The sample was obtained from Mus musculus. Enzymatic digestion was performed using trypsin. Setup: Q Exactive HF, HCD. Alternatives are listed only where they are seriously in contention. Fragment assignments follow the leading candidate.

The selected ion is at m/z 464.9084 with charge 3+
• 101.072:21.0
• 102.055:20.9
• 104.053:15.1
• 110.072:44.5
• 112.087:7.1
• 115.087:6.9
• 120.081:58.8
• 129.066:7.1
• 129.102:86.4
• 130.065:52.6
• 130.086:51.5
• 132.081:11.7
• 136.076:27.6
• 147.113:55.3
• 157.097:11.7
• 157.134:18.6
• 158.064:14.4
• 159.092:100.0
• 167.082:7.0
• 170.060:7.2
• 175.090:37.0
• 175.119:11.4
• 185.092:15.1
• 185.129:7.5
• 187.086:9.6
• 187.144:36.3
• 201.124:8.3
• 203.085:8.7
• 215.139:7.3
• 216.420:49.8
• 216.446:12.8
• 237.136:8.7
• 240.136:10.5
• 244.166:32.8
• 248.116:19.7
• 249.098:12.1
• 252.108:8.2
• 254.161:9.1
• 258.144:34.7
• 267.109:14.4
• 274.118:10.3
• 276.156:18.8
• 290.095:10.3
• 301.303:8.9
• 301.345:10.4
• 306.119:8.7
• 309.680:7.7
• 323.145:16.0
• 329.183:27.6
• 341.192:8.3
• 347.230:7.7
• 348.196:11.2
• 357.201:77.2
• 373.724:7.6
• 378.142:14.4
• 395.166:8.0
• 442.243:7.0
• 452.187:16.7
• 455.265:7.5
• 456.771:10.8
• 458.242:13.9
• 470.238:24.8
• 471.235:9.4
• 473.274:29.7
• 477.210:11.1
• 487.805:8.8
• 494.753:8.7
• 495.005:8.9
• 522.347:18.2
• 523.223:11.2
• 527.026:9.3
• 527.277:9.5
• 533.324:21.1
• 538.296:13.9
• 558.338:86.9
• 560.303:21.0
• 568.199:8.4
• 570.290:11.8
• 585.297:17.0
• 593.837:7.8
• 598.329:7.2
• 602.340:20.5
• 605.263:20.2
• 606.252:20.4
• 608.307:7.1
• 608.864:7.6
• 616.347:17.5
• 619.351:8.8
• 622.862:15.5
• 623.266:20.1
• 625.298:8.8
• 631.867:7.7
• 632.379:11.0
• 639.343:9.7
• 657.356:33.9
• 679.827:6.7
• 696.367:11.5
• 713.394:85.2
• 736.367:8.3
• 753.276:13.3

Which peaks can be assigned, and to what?
147.113 is y1, 473.274 is y4, 237.136 is y4²⁺, 560.303 is y5, 657.356 is y6, 329.183 is y6²⁺, 395.166 is b3, 623.266 is b5, 736.367 is b6, 129.102 is y1-H2O, 130.086 is y1-NH3, 258.144 is y2-NH3, 455.265 is y4-H2O, 639.343 is y6-H2O, 248.116 is b2-H2O, 249.098 is b2-NH3, 378.142 is b3-NH3, 477.210 is b4-NH3, 605.263 is b5-H2O, 606.252 is b5-NH3, 101.072 is a1, 102.055 is imm. E, 110.072 is imm. H

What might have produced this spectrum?
QHEVEIPSPTQK (prob. 99%)
Apparently also in the isolation window: ANHEADDWCVPSREPK/4 at m/z 464.21, with 244.166 is y2, 323.145 is b3, 452.187 is b4, 523.223 is b5, 713.394 is y6, 753.276 is b7